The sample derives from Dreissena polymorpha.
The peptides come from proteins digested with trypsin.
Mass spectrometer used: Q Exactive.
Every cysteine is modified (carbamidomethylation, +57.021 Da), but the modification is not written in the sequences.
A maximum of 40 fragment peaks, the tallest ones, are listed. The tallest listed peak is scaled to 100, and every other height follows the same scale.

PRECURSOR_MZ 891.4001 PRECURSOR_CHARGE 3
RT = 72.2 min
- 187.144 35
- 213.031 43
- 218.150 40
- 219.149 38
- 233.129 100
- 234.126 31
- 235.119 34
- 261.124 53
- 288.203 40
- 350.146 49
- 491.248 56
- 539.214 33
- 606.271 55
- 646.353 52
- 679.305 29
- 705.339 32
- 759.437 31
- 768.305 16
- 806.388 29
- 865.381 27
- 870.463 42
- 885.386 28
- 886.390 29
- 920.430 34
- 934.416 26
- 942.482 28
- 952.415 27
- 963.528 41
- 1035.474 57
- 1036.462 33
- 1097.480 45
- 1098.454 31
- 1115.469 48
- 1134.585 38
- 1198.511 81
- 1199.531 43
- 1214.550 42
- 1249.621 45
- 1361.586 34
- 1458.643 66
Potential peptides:
1. TLDPHDWSYVPYYDNTVDGTDAK - 99%
PTMs: none | Molecular formula: C120H166N28O42 | Precursor mass error: +2.6 ppm | Bond coverage: 14 of 22 | Source protein: Glycogen debranching enzyme C-terminal domain-containing protein (DPMN_157317, A0A9D4EF75) | Precursor neutral mass: 2671.178 Da | Order taken from the database: T1-D6, G19-D21, A22-K23
Marked peaks:
a2+	187.144
y2+	218.150
int PY-CO	233.129
int PH	235.119
int PY	261.124
int DPH	350.146
y5+	491.248
int PYYD	539.214
y6+	606.271
b6+	679.305
y7+	705.339
y8+	806.388
b7+	865.381
parent-H2O+++	885.386
y9+	920.430
b8-H2O+	934.416
b8+	952.415
y10+	1035.474
b9-H2O+	1097.480
b9+	1115.469
y11+	1198.511
b10+	1214.550
y12+	1361.586
y13+	1458.643